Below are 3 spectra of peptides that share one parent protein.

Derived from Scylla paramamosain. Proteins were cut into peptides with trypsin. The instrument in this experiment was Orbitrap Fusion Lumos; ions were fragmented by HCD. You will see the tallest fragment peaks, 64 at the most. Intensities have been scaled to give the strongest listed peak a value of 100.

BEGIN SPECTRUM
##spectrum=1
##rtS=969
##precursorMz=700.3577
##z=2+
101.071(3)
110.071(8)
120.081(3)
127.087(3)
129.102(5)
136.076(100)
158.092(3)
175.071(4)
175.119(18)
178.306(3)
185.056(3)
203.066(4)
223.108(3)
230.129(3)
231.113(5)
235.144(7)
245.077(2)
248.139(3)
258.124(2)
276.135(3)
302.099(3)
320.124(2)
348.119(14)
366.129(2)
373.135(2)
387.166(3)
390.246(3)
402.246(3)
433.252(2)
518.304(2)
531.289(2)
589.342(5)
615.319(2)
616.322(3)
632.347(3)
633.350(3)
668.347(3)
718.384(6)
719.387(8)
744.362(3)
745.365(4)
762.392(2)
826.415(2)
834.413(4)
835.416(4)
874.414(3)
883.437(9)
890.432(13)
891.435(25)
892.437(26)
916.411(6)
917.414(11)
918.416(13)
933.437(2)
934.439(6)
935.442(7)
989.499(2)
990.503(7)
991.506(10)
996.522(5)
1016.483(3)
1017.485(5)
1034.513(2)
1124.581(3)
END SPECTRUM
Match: QFQLGSAHEVQR
Match confidence: 99%
Fragment assignments:
a1	101.071
Imm-H	110.071
Imm-F	120.081
y1-NH3	158.092
y1	175.119
a2	248.139
b2-H2O	258.124
b2	276.135
b3-NH3	387.166
y3	402.246
y4	531.289
y5	668.347
y7	826.415
y8	883.437
y9	996.522
y10	1124.581

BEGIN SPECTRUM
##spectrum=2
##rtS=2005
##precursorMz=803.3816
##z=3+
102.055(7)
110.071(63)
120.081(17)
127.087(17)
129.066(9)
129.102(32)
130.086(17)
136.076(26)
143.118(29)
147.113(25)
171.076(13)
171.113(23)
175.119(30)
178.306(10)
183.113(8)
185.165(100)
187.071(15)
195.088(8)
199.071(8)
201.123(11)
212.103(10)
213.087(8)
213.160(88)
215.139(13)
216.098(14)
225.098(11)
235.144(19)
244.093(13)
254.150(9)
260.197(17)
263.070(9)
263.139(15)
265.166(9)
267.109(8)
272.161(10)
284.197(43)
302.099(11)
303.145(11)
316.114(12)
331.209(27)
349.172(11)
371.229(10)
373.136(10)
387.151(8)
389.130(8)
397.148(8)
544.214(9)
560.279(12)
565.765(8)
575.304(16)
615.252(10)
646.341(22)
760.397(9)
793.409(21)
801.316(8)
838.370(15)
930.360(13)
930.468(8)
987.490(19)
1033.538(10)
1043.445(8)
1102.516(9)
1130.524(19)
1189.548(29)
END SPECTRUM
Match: IVAVTSSGEDM[+15.9949]ISDGHFAGEEIK
Match confidence: 99%
Fragment assignments:
Imm-E	102.055
Imm-H	110.071
Imm-F	120.081
internal-AG	129.066
y1-H2O	129.102
y1-NH3	130.086
internal-VA-CO	143.118
y1	147.113
internal-VA	171.113
internal-VT-H2O	183.113
a2	185.165
internal-GE	187.071
internal-GH	195.088
internal-VT	201.123
b2	213.160
internal-AVT-H2O	254.150
y2	260.197
internal-DM[+15.9949]	263.070
internal-AVT	272.161
b3	284.197
internal-GED	302.099
internal-GEE	316.114
y3-H2O	371.229
internal-AGEE	387.151
internal-SGED	389.130
internal-SDGH	397.148
y5	575.304
y6	646.341
y7	793.409
y15-H2O^2	838.370
y8	930.468
y9	987.490
y10	1102.516
y11	1189.548

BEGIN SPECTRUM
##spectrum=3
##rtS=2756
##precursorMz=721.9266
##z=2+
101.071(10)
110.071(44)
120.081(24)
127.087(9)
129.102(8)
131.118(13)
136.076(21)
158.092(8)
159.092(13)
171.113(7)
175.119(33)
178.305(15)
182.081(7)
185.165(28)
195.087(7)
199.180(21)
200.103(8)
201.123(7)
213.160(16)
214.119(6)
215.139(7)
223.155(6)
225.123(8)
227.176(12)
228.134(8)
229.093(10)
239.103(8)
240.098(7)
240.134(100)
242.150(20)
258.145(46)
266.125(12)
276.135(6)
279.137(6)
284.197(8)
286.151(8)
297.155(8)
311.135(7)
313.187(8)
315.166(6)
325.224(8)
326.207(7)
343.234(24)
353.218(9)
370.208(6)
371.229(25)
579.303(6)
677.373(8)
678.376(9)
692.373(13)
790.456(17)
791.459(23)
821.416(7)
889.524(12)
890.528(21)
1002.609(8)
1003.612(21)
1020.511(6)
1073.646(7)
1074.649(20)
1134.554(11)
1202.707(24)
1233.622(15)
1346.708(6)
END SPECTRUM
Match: LQQALVLVQFQR
Match confidence: 99%
Fragment assignments:
Imm-Q	101.071
Imm-F	120.081
y1-NH3	158.092
y1	175.119
b2-NH3	225.123
b2	242.150
y2-NH3	286.151
b3	370.208
y5	677.373
y6	790.456
y7	889.524
y8	1002.609
y9	1073.646
Likely co-fragmented peptide: LVNNIAGHIVNAQEFLQER, charge 3, m/z 722.39; its peaks: b2 213.160, y5 692.373, y6 821.416, y8 1020.511, y9 1134.554, y10 1233.622, y11 1346.708

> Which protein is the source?
Spectrin alpha chain (O3P69_001268, A0AAW0UPI8).